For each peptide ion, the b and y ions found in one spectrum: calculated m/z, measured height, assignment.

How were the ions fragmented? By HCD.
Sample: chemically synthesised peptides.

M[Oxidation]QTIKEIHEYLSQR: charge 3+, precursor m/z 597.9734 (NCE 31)
175.119|134 = y(1)
276.101|264 = b(2)
303.178|46 = y(2)
377.149|112 = b(3)
390.210|278 = y(3)
430.731|18 = b(7)^2
466.733|500 = y(7)^2
499.260|147 = b(8)^2
503.294|360 = y(4)
523.275|304 = y(8)^2
563.782|181 = b(9)^2
587.796|149 = y(9)^2
645.313|79 = b(10)^2
651.844|479 = y(10)^2
666.357|888 = y(5)
708.386|360 = y(11)^2
745.371|15 = b(12)^2
747.371|153 = b(6)
758.910|755 = y(12)^2
795.400|1000 = y(6)
822.939|95 = y(13)^2
860.455|111 = b(7)
932.458|405 = y(7)
1045.542|153 = y(8)
1174.585|98 = y(9)
1302.680|36 = y(10)

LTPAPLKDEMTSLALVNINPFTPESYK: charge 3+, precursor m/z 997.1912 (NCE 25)
147.113|91 = y(1)
215.139|149 = b(2)
310.176|101 = y(2)
383.229|124 = b(4)
397.208|104 = y(3)
526.251|24 = y(4)
541.761|23 = y(9)^2
623.304|1000 = y(5)
642.829|102 = b(12)^2
699.371|96 = b(13)^2
724.351|169 = y(6)
734.889|504 = b(14)^2
791.431|241 = b(15)^2
840.966|78 = b(16)^2
871.420|83 = y(7)
897.987|43 = b(17)^2
947.501|23 = y(17)^2
954.529|176 = b(18)^2
968.472|875 = y(8)
1082.515|763 = y(9)
1096.571|43 = b(10)
1195.599|226 = y(10)
1197.618|83 = b(11)
1255.646|63 = y(22)^2
1284.650|59 = b(12)
1304.172|23 = y(23)^2
1309.642|447 = y(11)
1339.691|32 = y(24)^2
1397.734|43 = b(13)
1408.711|165 = y(12)
1468.772|104 = b(14)
1521.795|58 = y(13)
1581.856|58 = b(15)
1592.832|39 = y(14)

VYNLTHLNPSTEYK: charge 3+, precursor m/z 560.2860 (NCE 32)
147.113|478 = y(1)
263.139|343 = b(2)
310.176|673 = y(2)
377.182|99 = b(3)
439.219|76 = y(3)
540.266|89 = y(4)
544.772|498 = y(9)^2
595.296|425 = y(10)^2
627.298|156 = y(5)
651.838|259 = y(11)^2
708.859|1000 = y(12)^2
724.351|918 = y(6)
728.373|52 = b(6)
790.391|667 = y(13)^2
838.394|689 = y(7)
951.478|509 = y(8)
955.500|57 = b(8)
1088.537|349 = y(9)
1189.585|313 = y(10)

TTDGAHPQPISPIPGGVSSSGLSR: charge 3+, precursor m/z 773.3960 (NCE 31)
175.119|71 = y(1)
203.103|26 = b(2)
404.683|22 = b(8)^2
432.257|19 = y(4)
453.209|35 = b(9)^2
502.262|1000 = y(11)^2
509.751|26 = b(10)^2
519.289|55 = y(5)
553.267|101 = b(11)^2
583.247|75 = b(6)
601.794|208 = b(12)^2
606.321|89 = y(6)
607.330|31 = y(13)^2
658.336|48 = b(13)^2
693.353|300 = y(7)
792.421|46 = y(8)
808.358|166 = b(8)
849.442|122 = y(9)
905.411|24 = b(9)
906.464|230 = y(10)
1003.517|833 = y(11)
1018.495|109 = b(10)
1105.527|127 = b(11)
1116.601|24 = y(12)
1213.654|32 = y(13)
1300.686|26 = y(14)
1315.664|268 = b(13)

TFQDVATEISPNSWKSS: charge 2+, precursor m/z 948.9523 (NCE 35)
249.123|642 = b(2)
321.177|609 = y(3)
377.182|321 = b(3)
492.209|597 = b(4)
507.256|172 = y(4)
591.277|143 = b(5)
594.288|248 = y(5)
662.314|90 = b(6)
708.331|78 = y(6)
805.384|1000 = y(7)
892.405|596 = b(8)
892.416|596 = y(8)
1005.500|183 = y(9)
1134.543|54 = y(10)
1235.590|176 = y(11)
1306.627|232 = y(12)